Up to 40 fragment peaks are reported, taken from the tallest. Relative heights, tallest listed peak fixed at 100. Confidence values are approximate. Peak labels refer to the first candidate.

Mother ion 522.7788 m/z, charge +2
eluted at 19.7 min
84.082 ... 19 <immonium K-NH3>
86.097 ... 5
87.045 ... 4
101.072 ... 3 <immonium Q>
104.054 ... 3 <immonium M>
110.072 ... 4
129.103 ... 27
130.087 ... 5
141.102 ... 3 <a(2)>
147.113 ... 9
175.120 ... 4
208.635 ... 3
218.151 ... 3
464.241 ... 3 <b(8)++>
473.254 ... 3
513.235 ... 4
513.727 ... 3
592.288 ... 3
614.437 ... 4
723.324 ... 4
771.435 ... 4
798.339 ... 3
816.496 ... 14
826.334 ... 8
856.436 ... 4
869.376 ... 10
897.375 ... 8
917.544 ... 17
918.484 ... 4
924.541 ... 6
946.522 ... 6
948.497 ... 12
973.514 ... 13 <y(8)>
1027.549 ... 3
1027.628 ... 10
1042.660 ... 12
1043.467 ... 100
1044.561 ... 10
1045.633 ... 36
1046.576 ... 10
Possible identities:
- APNEKMKQV (confidence 60%)

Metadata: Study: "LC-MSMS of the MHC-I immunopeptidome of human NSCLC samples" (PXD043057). The sample was taken from Homo sapiens. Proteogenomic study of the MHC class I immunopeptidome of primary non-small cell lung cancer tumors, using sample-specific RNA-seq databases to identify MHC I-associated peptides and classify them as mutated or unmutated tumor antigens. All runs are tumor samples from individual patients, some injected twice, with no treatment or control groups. Sample conditions: material: lung tumor tissue; clinical group: non-small cell lung carcinoma; extract: MHC class I immunoprecipitation (W6/32), eluted peptides. The peptides were not produced by a protease digestion step. The mass spectrometer was orbitrap.